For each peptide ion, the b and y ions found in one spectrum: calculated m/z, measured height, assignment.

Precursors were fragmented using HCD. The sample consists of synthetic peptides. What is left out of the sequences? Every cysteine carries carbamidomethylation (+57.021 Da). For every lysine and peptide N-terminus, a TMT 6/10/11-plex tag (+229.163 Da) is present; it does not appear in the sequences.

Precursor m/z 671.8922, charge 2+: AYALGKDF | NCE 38
m_z=1042.577 | h=30 | ann=y7
m_z=879.514 | h=31 | ann=y6
m_z=808.477 | h=36 | ann=y5
m_z=705.413 | h=19 | ann=b5
m_z=695.393 | h=59 | ann=y4
m_z=648.392 | h=53 | ann=b4
m_z=638.371 | h=9 | ann=y3
m_z=589.353 | h=71 | ann=b7++
m_z=535.308 | h=94 | ann=b3
m_z=531.839 | h=13 | ann=b6++
m_z=464.271 | h=75 | ann=b2
m_z=301.207 | h=100 | ann=b1

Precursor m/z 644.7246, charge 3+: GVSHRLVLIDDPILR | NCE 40
m_z=954.562 | h=3 | ann=y8
m_z=841.478 | h=3 | ann=y7
m_z=823.491 | h=3 | ann=y14++
m_z=766.452 | h=6 | ann=b5
m_z=728.394 | h=3 | ann=y6
m_z=717.917 | h=48 | ann=b11++
m_z=660.404 | h=20 | ann=b10++
m_z=613.367 | h=11 | ann=y5
m_z=602.890 | h=4 | ann=b9++
m_z=546.348 | h=13 | ann=b8++
m_z=498.340 | h=100 | ann=y4
m_z=489.806 | h=8 | ann=b7++
m_z=473.292 | h=6 | ann=b3
m_z=440.272 | h=2 | ann=b6++
m_z=386.260 | h=5 | ann=b2
m_z=383.730 | h=8 | ann=b5++
m_z=288.203 | h=8 | ann=y2
m_z=287.192 | h=2 | ann=b1
m_z=175.119 | h=51 | ann=y1

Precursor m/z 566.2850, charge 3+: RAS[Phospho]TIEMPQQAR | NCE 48
m_z=859.409 | h=16 | ann=y7
m_z=730.366 | h=31 | ann=y6
m_z=599.326 | h=98 | ann=y5
m_z=502.273 | h=28 | ann=y4
m_z=484.244 | h=14 | ann=b6++
m_z=457.308 | h=4 | ann=b2
m_z=386.271 | h=19 | ann=b1
m_z=374.215 | h=18 | ann=y3
m_z=312.657 | h=5 | ann=b3++
m_z=300.167 | h=5 | ann=y5++
m_z=246.156 | h=12 | ann=y2
m_z=229.158 | h=10 | ann=b2++
m_z=193.639 | h=56 | ann=b1++
m_z=175.119 | h=100 | ann=y1

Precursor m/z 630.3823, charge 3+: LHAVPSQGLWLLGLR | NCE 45
m_z=1239.721 | h=6 | ann=y11
m_z=1142.668 | h=9 | ann=y10
m_z=1055.636 | h=4 | ann=y9
m_z=1019.584 | h=1 | ann=b8
m_z=927.577 | h=15 | ann=y8
m_z=870.556 | h=4 | ann=y7
m_z=757.472 | h=21 | ann=y6
m_z=650.419 | h=28 | ann=b4
m_z=571.393 | h=16 | ann=y5
m_z=551.350 | h=74 | ann=b3
m_z=510.295 | h=1 | ann=b8++
m_z=480.313 | h=100 | ann=b2
m_z=458.309 | h=15 | ann=y4
m_z=345.224 | h=13 | ann=y3
m_z=343.254 | h=66 | ann=b1
m_z=325.713 | h=3 | ann=b4++
m_z=288.203 | h=3 | ann=y2
m_z=276.179 | h=14 | ann=b3++
m_z=240.660 | h=41 | ann=b2++
m_z=175.119 | h=30 | ann=y1

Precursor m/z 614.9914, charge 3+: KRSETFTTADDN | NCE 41
m_z=1207.720 | h=3 | ann=b6
m_z=855.957 | h=31 | ann=b11++
m_z=798.443 | h=77 | ann=b10++
m_z=740.930 | h=23 | ann=b9++
m_z=705.411 | h=59 | ann=b8++
m_z=654.887 | h=53 | ann=b7++
m_z=604.364 | h=38 | ann=b6++
m_z=530.829 | h=24 | ann=b5++
m_z=480.306 | h=24 | ann=b4++
m_z=372.268 | h=5 | ann=b2++
m_z=363.115 | h=3 | ann=y3
m_z=248.088 | h=30 | ann=y2
m_z=133.061 | h=100 | ann=y1

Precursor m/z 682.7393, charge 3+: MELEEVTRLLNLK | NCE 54
m_z=1061.539 | h=3 | ann=b7
m_z=960.491 | h=7 | ann=b6
m_z=861.423 | h=41 | ann=b5
m_z=829.571 | h=5 | ann=y5
m_z=732.380 | h=56 | ann=b4
m_z=716.487 | h=8 | ann=y4
m_z=609.323 | h=2 | ann=b8++
m_z=603.337 | h=35 | ann=b3
m_z=490.253 | h=100 | ann=b2
m_z=489.360 | h=25 | ann=y2
m_z=376.276 | h=72 | ann=y1
m_z=361.211 | h=60 | ann=b1
m_z=302.205 | h=1 | ann=y3++

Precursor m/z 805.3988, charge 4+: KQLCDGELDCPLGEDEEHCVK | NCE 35
m_z=1541.747 | h=6 | ann=y11
m_z=1517.803 | h=11 | ann=b9
m_z=1331.610 | h=17 | ann=y9
m_z=1289.692 | h=8 | ann=b7
m_z=1274.588 | h=6 | ann=y8
m_z=1145.546 | h=11 | ann=y7
m_z=1103.628 | h=9 | ann=b5
m_z=1095.035 | h=8 | ann=b15++
m_z=1037.521 | h=5 | ann=b14++
m_z=1030.519 | h=8 | ann=y6
m_z=944.489 | h=10 | ann=b12++
m_z=901.476 | h=10 | ann=y5
m_z=887.947 | h=4 | ann=b11++
m_z=839.421 | h=51 | ann=b10++
m_z=828.571 | h=4 | ann=b3
m_z=772.434 | h=38 | ann=y4
m_z=771.377 | h=12 | ann=y11++
m_z=759.405 | h=100 | ann=b9++
m_z=722.851 | h=3 | ann=y10++
m_z=715.487 | h=7 | ann=b2
m_z=701.892 | h=28 | ann=b8++
m_z=666.309 | h=10 | ann=y9++
m_z=645.350 | h=70 | ann=b7++
m_z=635.375 | h=86 | ann=y3
m_z=587.428 | h=8 | ann=b1
m_z=580.829 | h=16 | ann=b6++
m_z=552.318 | h=71 | ann=b5++
m_z=494.804 | h=9 | ann=b4++
m_z=475.344 | h=45 | ann=y2
m_z=451.242 | h=3 | ann=y5++
m_z=414.789 | h=8 | ann=b3++
m_z=386.720 | h=22 | ann=y4++
m_z=376.276 | h=70 | ann=y1
m_z=358.247 | h=10 | ann=b2++

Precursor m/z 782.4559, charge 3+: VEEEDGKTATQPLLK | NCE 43
m_z=1100.688 | h=2 | ann=y8
m_z=999.640 | h=3 | ann=y7
m_z=928.603 | h=4 | ann=y6
m_z=888.415 | h=7 | ann=b6
m_z=872.462 | h=2 | ann=b12++
m_z=831.393 | h=41 | ann=b5
m_z=827.555 | h=4 | ann=y5
m_z=823.935 | h=16 | ann=b11++
m_z=759.906 | h=11 | ann=b10++
m_z=757.987 | h=7 | ann=y10++
m_z=716.366 | h=15 | ann=b4
m_z=709.382 | h=12 | ann=b9++
m_z=699.497 | h=69 | ann=y4
m_z=673.864 | h=12 | ann=b8++
m_z=623.340 | h=12 | ann=b7++
m_z=602.444 | h=14 | ann=y3
m_z=587.324 | h=22 | ann=b3
m_z=489.360 | h=57 | ann=y2
m_z=458.281 | h=40 | ann=b2
m_z=376.276 | h=100 | ann=y1
m_z=350.252 | h=1 | ann=y4++
m_z=329.239 | h=52 | ann=b1

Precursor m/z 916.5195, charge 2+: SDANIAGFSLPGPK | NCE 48
m_z=1092.552 | h=2 | ann=b9
m_z=1005.520 | h=4 | ann=b8
m_z=858.452 | h=17 | ann=b7
m_z=801.430 | h=16 | ann=b6
m_z=730.393 | h=23 | ann=b5
m_z=627.403 | h=46 | ann=y4
m_z=617.309 | h=97 | ann=b4
m_z=530.350 | h=22 | ann=y3
m_z=503.266 | h=34 | ann=b3
m_z=473.328 | h=38 | ann=y2
m_z=432.229 | h=100 | ann=b2
m_z=376.276 | h=17 | ann=y1
m_z=317.202 | h=25 | ann=b1

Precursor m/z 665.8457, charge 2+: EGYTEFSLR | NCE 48
m_z=972.479 | h=7 | ann=y8
m_z=956.456 | h=5 | ann=b6
m_z=809.388 | h=34 | ann=b5
m_z=752.394 | h=4 | ann=y6
m_z=680.345 | h=27 | ann=b4
m_z=651.346 | h=3 | ann=y5
m_z=579.298 | h=41 | ann=b3
m_z=522.303 | h=22 | ann=y4
m_z=416.234 | h=33 | ann=b2
m_z=375.235 | h=10 | ann=y3
m_z=359.213 | h=42 | ann=b1
m_z=288.203 | h=12 | ann=y2
m_z=175.119 | h=100 | ann=y1

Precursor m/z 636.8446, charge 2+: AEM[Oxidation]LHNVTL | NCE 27
m_z=827.428 | h=6 | ann=b5
m_z=690.369 | h=5 | ann=b4
m_z=583.320 | h=3 | ann=y5
m_z=577.285 | h=2 | ann=b3
m_z=571.297 | h=35 | ann=b8++
m_z=520.773 | h=100 | ann=b7++
m_z=471.239 | h=76 | ann=b6++
m_z=446.261 | h=2 | ann=y4
m_z=430.250 | h=1 | ann=b2
m_z=414.218 | h=13 | ann=b5++
m_z=233.150 | h=4 | ann=y2